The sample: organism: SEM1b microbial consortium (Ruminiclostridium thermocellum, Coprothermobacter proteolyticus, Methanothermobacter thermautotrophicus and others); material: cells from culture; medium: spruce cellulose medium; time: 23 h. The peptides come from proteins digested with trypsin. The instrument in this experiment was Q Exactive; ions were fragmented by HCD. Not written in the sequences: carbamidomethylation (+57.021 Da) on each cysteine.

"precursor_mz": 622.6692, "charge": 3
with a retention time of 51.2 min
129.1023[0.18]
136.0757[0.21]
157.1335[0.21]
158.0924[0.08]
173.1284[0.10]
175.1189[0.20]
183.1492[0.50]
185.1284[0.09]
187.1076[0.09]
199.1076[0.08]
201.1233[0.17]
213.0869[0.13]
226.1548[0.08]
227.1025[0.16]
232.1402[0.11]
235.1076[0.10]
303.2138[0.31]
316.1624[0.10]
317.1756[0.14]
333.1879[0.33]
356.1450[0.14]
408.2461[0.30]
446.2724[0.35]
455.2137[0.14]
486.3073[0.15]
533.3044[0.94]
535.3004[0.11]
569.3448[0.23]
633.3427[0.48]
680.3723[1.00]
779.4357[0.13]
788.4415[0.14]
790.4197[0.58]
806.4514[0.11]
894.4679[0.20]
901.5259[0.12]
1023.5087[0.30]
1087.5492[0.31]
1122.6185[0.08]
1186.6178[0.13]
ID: KPFLM[Oxidation]PIEDVFSITGR
Assignment confidence: 0.99
Elemental formula: C86H136N20O24S | Calculated mass: 1864.9757 Da | Error: +5.4 ppm | Matched intensity: 63% | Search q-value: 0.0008 | From protein: Elongation factor Tu (tuf, B5Y989) | Observed mass: 1864.986 Da
Assignments:
129.1023[0.18] none
136.0757[0.21] none
157.1335[0.21] none
158.0924[0.08] y1-NH3
173.1284[0.10] internal SI-CO
175.1189[0.20] y1
183.1492[0.50] none
185.1284[0.09] none
187.1076[0.09] none
199.1076[0.08] none
201.1233[0.17] internal SI
213.0869[0.13] none
226.1548[0.08] b2
227.1025[0.16] none
232.1402[0.11] y2
235.1076[0.10] internal FS
303.2138[0.31] none
316.1624[0.10] y3-NH3
317.1756[0.14] b5^2
333.1879[0.33] y3
356.1450[0.14] none
408.2461[0.30] none
446.2724[0.35] y4
455.2137[0.14] internal PIED
486.3073[0.15] b4
533.3044[0.94] y5
535.3004[0.11] none
569.3448[0.23] b5-CH4SO
633.3427[0.48] b5
680.3723[1.00] y6
779.4357[0.13] y7
788.4415[0.14] none
790.4197[0.58] none
806.4514[0.11] none
894.4679[0.20] y8
901.5259[0.12] none
1023.5087[0.30] y9
1087.5492[0.31] b9
1122.6185[0.08] b10-CH4SO
1186.6178[0.13] b10